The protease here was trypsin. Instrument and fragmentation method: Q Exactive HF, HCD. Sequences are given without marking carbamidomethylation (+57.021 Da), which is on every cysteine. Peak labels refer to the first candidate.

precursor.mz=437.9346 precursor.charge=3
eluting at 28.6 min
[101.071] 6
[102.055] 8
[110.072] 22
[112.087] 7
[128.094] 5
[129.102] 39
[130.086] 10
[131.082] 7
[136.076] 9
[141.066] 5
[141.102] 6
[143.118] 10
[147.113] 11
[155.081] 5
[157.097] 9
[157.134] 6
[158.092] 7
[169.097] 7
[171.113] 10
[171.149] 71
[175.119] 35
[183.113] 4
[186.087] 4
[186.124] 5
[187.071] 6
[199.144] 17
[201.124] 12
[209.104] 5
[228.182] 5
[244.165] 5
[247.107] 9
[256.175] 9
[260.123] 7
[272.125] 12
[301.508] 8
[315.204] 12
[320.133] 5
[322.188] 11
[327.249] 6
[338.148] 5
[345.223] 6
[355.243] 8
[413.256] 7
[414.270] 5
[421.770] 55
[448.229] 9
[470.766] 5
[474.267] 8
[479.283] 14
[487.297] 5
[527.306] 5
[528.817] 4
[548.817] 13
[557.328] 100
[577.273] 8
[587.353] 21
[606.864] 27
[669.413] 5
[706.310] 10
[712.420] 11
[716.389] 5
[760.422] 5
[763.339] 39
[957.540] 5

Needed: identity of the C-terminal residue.
It is arginine (R).

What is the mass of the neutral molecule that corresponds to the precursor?
The neutral mass is 1310.782 Da, from (m/z − 1.00728) × 3.

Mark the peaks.
175.119 -> y1 +R; 421.770 -> y7^2; 479.283 -> y8^2 +D; 528.817 -> y9^2 +V; 557.328 -> y10^2 +G; 606.864 -> y11^2 +V; 199.144 -> b2 +VV; 158.092 -> y1-NH3; 527.306 -> y4-NH3; 712.420 -> y6-NH3; 413.256 -> y7-NH3^2; 470.766 -> y8-NH3^2; 548.817 -> y10-NH3^2; 171.149 -> a2; 129.102 -> VG-CO internal; 143.118 -> LG-CO internal; 157.097 -> VG internal; 171.113 -> LG internal; 186.124 -> GK internal; 272.125 -> GVD internal; 112.087 -> Imm-R-NH3

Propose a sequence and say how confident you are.
VVGVDLGKVNRR
Match probability: 0.99

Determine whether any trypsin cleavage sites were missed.
2 found, after K8 and R11.

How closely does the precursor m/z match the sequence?
The theoretical m/z is 437.9334, which gives an error of +2.8 ppm.